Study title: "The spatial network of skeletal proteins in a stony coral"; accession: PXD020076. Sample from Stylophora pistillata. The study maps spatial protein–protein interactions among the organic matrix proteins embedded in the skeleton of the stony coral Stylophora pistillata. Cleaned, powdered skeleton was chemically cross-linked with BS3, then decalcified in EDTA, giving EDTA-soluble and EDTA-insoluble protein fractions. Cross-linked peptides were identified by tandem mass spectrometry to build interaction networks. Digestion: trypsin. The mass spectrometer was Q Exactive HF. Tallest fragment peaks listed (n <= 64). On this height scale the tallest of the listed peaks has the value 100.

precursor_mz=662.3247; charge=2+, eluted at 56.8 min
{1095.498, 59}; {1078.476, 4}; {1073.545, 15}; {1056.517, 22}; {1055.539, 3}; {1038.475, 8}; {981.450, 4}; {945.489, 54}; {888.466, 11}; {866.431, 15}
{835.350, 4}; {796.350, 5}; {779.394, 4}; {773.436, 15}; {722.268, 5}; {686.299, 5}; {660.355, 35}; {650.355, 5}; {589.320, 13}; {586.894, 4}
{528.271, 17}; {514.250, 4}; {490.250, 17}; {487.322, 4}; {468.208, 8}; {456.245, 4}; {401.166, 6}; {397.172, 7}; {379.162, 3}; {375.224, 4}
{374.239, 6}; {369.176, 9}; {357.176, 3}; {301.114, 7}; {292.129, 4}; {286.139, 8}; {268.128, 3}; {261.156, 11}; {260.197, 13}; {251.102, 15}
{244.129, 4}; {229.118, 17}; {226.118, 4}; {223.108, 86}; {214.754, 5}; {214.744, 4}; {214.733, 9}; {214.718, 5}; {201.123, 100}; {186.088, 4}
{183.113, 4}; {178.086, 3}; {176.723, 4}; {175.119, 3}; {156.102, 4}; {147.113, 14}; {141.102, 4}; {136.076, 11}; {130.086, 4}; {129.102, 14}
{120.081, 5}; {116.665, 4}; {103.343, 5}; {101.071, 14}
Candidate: SYQGDIAVDDLK
Certainty: 99%
Mass error: -0.4 ppm; Explained intensity: 68%; Bond coverage: 10 of 11; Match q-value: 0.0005; Protein: MAM and LDL-receptor class A domain-containing protein 1 (MALRD1, A0A2B4S394); Residues: 3887-3898; Precursor neutral mass: 1322.635 Da; Order not shown by the fragments: S1-Y2
Fragment ions:
101.07: imm Q
129.10: y1-H2O
130.09: y1-NH3
136.08: imm Y
147.11: y1
186.09: internal QG
201.12: internal DI-CO
223.11: a2
229.12: internal DI
251.10: b2
260.20: y2
286.14: internal GDI
292.13: internal YQ
301.11: internal QGD
357.18: internal GDIA
375.22: y3
379.16: b3
401.17: internal AVDD
490.25: y4
528.27: y10-H2O++
589.32: y5
660.36: y6
773.44: y7
888.47: y8
945.49: y9
1055.54: y10-H2O
1056.52: y10-NH3
1073.55: y10